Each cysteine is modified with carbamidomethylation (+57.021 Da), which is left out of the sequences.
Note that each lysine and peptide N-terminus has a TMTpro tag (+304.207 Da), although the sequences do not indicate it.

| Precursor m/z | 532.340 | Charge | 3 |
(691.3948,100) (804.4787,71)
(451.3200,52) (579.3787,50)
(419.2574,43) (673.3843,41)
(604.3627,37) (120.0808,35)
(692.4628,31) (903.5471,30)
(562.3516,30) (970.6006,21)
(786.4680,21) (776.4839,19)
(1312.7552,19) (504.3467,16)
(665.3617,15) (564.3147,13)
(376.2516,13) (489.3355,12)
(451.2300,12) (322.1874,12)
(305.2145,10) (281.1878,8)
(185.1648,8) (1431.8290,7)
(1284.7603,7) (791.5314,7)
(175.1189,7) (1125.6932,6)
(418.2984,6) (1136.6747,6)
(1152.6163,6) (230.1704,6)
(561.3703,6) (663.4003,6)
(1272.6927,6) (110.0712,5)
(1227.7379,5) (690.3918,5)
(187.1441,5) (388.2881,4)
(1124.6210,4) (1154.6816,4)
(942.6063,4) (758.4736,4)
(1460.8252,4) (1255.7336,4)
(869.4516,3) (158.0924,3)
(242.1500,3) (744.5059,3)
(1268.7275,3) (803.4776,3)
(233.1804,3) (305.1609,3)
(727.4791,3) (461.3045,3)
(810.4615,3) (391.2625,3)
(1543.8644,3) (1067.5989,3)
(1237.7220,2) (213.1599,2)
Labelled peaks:
y1 451.3200
y2 579.3787
y3 692.4628
y4 791.5314
b1 376.2516
b2 489.3355
b3 604.3627
b4 691.3948
b5 804.4787
b6 903.5471
y2-H2O 561.3703
y2-NH3 562.3516
b4-H2O 673.3843
b5-H2O 786.4680
a4 663.4003
a5 776.4839
internal IV-CO 185.1648
internal IV 213.1599
internal IQ 242.1500
cleaved tag 305.2145
Ranked matches: {"AIDSIVIQK": "firm"}
Calculated mass: 1593.9951 Da; Matched intensity: 62%; Bonds covered: 8 of 8; Protein match: ABC-type oligopeptide transporter ABCB9 (Abcb9, Q9QYJ4); Organism: Rattus norvegicus; Residues whose order the peaks leave open: none

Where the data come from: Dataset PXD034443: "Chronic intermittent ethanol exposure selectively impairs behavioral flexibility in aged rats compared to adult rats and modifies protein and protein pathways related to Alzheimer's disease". Sample from Rattus norvegicus. The digest was prepared with trypsin. Tandem mass spectra were obtained on Q Exactive HF.